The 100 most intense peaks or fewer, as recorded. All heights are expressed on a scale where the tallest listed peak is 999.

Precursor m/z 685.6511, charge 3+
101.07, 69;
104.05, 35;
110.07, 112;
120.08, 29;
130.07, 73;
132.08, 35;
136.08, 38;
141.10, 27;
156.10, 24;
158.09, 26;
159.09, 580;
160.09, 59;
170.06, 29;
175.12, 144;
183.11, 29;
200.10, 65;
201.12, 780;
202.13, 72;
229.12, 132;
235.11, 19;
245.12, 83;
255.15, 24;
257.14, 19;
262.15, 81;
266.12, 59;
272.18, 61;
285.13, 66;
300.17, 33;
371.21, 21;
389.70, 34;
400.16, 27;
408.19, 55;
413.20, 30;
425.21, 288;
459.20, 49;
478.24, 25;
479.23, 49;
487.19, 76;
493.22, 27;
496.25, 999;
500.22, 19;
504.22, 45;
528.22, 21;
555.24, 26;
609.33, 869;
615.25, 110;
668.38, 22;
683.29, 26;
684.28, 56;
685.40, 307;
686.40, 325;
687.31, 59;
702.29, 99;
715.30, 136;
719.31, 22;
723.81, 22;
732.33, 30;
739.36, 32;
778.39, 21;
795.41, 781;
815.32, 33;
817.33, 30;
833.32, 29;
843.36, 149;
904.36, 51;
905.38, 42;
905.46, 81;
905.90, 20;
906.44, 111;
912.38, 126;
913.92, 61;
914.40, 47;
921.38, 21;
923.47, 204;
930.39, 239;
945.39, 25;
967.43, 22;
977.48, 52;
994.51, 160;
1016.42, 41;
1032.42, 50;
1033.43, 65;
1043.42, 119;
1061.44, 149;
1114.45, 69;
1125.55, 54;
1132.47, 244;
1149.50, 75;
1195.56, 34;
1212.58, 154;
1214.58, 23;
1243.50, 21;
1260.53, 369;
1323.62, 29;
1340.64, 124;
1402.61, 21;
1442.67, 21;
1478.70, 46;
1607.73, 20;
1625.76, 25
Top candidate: DLSDFHQSMAQWLAYSR
ID confidence: near certain, 99%
Could also be: none found
Mods: none; Chemical formula: C91H131N25O28S; Calculated mass: 2053.9316 Da; Error: -0.1 ppm; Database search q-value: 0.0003; Measured neutral mass: 2053.931 Da
Annotation: 175.12 y1, 262.15 y2, 425.21 y3, 496.25 y4, 609.33 y5, 795.41 y6, 923.47 y7, 994.51 y8, 1125.55 y9, 1212.58 y10, 1340.64 y11, 739.36 y12++, 913.92 y15++, 229.12 b2, 715.30 b6, 843.36 b7, 930.39 b8, 1061.44 b9, 1132.47 b10, 1260.53 b11, 723.81 b12++, 158.09 y1-NH3, 245.12 y2-NH3, 408.19 y3-NH3, 478.24 y4-H2O, 479.23 y4-NH3, 778.39 y6-NH3, 389.70 y6-NH3++, 905.46 y7-H2O, 906.44 y7-NH3, 977.48 y8-NH3, 1195.56 y10-NH3, 1323.62 y11-NH3, 1607.73 y13-NH3, 912.38 b8-H2O, 1043.42 b9-H2O, 1114.45 b10-H2O, 1243.50 b11-NH3, 201.12 a2, 687.31 a6, 1033.43 a9, 200.10 AQ internal, 235.11 AY internal, 257.14 FH-CO internal, 266.12 HQ internal, 272.18 WL-CO internal, 285.13 FH internal, 300.17 WL internal, 371.21 WLA internal, 400.16 DFH internal, 487.19 SDFH internal, 500.22 FHQS internal, 528.22 DFHQ internal, 101.07 imm Q, 104.05 imm M, 110.07 imm H, 120.08 imm F, 136.08 imm Y, 159.09 imm W, 160.09 imm W isotope, 202.13 a2 isotope

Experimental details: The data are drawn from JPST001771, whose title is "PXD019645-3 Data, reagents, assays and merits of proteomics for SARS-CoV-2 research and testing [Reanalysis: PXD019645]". Sample details: material: cells. Protein cleavage by trypsin. Recorded on Orbitrap Fusion Lumos.